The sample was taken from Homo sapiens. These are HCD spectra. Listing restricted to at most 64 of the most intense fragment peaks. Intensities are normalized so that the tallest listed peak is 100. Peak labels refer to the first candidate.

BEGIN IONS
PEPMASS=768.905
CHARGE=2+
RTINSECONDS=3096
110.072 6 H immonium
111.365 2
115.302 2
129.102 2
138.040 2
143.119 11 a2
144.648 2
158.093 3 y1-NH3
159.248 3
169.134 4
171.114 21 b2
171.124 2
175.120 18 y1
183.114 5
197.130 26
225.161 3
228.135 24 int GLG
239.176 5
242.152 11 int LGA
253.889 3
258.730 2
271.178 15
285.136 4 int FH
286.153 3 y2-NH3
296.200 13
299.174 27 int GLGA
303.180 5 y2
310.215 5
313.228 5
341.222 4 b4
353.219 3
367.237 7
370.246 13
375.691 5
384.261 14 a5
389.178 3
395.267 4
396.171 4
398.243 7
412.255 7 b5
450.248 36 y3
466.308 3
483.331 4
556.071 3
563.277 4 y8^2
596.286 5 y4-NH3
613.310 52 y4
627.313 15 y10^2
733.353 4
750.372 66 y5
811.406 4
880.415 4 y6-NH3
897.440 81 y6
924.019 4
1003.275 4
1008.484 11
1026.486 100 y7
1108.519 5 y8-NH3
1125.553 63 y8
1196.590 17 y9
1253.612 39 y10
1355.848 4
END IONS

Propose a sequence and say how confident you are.
LGLGAVEFHYFQR
Assignment confidence: high, 99%
Other candidates: none close

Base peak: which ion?
Peak at m/z 1026.486, assigned y7: the last 7 residues (EFHYFQR), charge 1+.

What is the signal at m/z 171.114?
m/z 171.114 is b2: the first 2 residues (LG), charge 1+.